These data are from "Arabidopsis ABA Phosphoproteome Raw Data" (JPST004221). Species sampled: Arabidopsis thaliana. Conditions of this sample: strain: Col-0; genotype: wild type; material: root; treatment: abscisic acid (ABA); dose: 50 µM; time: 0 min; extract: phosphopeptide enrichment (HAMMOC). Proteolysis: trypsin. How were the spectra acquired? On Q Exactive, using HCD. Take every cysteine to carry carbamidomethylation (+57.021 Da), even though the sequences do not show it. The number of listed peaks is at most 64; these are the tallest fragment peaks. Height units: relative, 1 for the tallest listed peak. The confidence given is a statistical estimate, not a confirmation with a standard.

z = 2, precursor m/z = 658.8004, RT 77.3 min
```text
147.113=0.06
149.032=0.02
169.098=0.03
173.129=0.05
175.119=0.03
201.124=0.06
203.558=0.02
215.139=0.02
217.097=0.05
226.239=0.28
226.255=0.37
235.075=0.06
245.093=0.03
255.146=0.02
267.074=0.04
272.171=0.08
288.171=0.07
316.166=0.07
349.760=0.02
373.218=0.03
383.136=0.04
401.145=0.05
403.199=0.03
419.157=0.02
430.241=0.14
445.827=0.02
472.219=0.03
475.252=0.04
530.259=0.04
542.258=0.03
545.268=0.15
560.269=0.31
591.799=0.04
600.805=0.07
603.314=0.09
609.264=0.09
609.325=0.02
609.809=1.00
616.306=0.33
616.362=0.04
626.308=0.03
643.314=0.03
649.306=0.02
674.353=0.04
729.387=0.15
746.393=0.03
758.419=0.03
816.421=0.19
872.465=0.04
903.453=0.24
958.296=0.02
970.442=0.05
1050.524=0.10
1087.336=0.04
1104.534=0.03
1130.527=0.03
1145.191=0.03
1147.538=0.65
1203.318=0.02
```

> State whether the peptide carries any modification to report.
Yes: phosphorylation on S2.

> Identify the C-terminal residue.
R, arginine.

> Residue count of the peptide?
12 residues long.

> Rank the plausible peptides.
{"VS[+79.9663]FSSLADGTPR": 0.99}

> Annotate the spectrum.
169.098: b2-H3PO4; 173.129: int. SL-CO; 175.119: y1; 201.124: int. SL; 255.146: y2-NH3; 267.074: b2; 272.171: y2; 316.166: b3-H3PO4; 373.218: y3; 403.199: b4-H3PO4; 430.241: y4; 545.268: y5; 560.269: y11-H3PO4++; 603.314: b6-H3PO4; 609.264: y11++; 609.809: p-H3PO4++; 616.306: y6; 674.353: b7-H3PO4; 729.387: y7; 816.421: y8; 903.453: y9; 1050.524: y10

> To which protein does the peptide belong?
Protein SABRE (SAB, Q6IMT1), residues 652 to 663 (other genes whose proteins hold it: 4).

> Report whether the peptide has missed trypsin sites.
No, none.